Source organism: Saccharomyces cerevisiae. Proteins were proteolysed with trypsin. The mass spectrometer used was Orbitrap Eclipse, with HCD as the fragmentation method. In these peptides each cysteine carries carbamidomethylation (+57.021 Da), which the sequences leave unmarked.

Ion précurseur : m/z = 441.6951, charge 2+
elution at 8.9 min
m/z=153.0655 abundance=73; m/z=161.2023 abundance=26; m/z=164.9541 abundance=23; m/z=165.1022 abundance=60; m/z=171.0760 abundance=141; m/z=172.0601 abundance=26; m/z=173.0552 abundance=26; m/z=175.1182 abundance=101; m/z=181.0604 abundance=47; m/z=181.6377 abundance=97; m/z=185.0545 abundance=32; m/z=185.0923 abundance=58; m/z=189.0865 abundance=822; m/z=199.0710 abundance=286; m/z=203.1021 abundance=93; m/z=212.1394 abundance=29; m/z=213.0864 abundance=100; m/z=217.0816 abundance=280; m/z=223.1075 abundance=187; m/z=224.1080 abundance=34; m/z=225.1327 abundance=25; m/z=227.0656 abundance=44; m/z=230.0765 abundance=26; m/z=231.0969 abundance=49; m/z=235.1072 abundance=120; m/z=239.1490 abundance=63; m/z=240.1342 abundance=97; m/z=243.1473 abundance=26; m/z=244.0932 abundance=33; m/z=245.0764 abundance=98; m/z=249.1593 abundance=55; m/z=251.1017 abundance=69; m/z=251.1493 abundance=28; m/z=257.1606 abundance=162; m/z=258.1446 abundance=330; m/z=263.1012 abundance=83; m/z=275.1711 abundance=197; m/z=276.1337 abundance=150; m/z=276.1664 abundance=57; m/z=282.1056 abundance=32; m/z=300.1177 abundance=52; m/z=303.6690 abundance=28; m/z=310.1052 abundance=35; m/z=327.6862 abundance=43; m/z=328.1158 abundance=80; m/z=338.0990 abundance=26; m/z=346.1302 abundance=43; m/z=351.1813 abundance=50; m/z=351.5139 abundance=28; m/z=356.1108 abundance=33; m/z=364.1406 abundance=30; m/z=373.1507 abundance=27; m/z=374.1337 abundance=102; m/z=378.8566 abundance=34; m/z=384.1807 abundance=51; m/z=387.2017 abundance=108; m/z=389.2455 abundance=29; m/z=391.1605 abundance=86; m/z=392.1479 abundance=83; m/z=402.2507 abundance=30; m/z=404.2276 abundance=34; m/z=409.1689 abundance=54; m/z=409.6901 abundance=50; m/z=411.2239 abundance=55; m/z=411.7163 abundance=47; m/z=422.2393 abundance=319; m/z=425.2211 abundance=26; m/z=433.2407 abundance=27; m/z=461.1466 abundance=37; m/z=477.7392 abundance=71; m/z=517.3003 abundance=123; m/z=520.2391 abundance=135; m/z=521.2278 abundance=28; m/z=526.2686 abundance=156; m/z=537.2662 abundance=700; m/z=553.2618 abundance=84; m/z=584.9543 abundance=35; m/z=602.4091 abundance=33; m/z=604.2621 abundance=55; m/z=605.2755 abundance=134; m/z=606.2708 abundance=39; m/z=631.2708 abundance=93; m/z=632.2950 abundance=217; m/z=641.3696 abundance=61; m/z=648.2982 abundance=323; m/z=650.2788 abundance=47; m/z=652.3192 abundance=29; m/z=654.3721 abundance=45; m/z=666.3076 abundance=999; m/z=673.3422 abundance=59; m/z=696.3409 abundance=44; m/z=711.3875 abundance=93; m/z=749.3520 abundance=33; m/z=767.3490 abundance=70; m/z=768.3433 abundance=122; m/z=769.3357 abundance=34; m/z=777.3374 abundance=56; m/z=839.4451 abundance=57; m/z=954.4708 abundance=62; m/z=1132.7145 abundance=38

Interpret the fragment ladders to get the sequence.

Precursor record: m/z 441.6951 | charge 2+ | neutral mass 881.376 Da.

The y-ion series, read from the C-terminus, with a start of 19.018 (water plus a proton):
y2 275.1711: +256.1533 = maybe K + Q; order not shown
y3 422.2393: +147.0682 = F
y4 537.2662: +115.0269 = D
y5 666.3076: +129.0414 = E
y6 767.3490: +101.0414 = T
How far from the last y ion to MH+? 115.03 = D

Beginning at a proton (1.007), read the b ions from the N-terminus:
b2 217.0816: +216.0743 = maybe D + T, or E + S; order not shown
b4 461.1466: +244.0650 = maybe D + E; order not shown
Going from the last b ion to the whole peptide (MH+ minus water): 403.23 = a stretch that the mass alone does not identify

Combined: DTEDF[256.1533 Da]. These steps give only the mass of each gap.

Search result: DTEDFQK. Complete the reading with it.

Gap 256.1533 -> QK (256.154)
The peptide's calculated mass is 881.377 Da.

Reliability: high
Assignments: 189.0865 is a2+; 199.0710 is b2-H2O+; 203.1021 is int(TE-CO); 213.0864 is int(TE-H2O); 217.0816 is b2+; 227.0656 is int(ED-H2O); 231.0969 is int(TE); 235.1072 is int(DF-CO); 245.0764 is int(ED); 257.1606 is y2-H2O+; 258.1446 is y2-NH3+; 263.1012 is int(DF); 275.1711 is y2+; 276.1337 is int(FQ); 328.1158 is b3-H2O+; 374.1337 is int(EDF-H2O); 384.1807 is y6++; 391.1605 is int(DFQ); 392.1479 is int(EDF); 404.2276 is y3-H2O+; 422.2393 is y3+; 461.1466 is b4+; 520.2391 is y4-NH3+; 537.2662 is y4+; 648.2982 is y5-H2O+; 666.3076 is y5+; 749.3520 is y6-H2O+; 767.3490 is y6+